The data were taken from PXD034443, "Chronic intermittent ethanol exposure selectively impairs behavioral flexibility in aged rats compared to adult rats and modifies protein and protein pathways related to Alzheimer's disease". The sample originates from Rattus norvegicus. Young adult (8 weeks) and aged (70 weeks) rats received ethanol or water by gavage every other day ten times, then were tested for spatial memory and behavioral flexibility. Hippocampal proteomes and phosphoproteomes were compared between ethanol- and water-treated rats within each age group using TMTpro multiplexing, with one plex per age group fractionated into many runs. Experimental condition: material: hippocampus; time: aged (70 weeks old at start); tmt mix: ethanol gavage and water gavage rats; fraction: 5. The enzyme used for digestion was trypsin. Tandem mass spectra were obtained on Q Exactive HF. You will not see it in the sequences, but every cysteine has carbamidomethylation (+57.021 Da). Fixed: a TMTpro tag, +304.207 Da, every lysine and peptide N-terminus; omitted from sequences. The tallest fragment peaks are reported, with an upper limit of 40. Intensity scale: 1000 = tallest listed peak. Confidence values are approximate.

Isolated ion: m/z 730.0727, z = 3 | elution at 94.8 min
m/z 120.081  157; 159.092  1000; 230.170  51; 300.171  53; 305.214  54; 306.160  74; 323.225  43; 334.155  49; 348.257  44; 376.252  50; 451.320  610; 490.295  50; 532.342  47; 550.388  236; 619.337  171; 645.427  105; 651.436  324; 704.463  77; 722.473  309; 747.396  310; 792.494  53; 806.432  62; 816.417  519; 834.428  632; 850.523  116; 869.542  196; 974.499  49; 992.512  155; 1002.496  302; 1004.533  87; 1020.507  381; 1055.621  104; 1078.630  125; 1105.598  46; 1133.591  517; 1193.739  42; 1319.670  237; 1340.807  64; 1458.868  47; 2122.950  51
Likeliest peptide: AGGEQSWLWFATVK
Confidence: 0.99
Modifications: only the fixed ones
Molecular formula: C91[13C]14H156N20[15N]4O26
Theoretical neutral mass: 2187.1974 Da
Explained intensity: 88%
Ion assignments: Imm-F = 120.081; Imm-W = 159.092; int. WL = 300.171; cleaved tag = 305.214; int. WF-CO = 306.160; int. WF = 334.155; a1 = 348.257; b1 = 376.252; y1 = 451.320; b3 = 490.295; y2 = 550.388; b4 = 619.337; y3 = 651.436; y4-H2O = 704.463; y4 = 722.473; b5 = 747.396; a6 = 806.432; b6-H2O = 816.417; b6 = 834.428; y5 = 869.542; a7 = 992.512; b7-H2O = 1002.496; b7 = 1020.507; y6 = 1055.621; a8 = 1105.598; b8 = 1133.591; b9 = 1319.670